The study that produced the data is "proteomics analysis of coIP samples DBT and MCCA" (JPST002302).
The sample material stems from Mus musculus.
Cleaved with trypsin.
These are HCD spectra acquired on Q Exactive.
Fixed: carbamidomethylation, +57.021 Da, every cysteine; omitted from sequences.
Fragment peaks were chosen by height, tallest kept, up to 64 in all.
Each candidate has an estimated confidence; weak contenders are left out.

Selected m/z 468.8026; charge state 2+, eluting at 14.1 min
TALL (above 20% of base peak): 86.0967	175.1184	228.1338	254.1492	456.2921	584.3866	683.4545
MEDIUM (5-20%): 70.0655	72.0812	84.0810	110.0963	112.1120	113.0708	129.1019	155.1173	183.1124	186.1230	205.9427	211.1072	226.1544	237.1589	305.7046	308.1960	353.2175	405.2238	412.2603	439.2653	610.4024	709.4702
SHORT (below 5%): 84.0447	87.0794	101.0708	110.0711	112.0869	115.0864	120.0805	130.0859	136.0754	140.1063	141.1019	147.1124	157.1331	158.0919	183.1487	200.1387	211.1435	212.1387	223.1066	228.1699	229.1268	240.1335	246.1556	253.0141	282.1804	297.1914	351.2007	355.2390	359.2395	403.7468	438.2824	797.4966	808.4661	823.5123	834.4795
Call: none found
Observed mass: 935.591 Da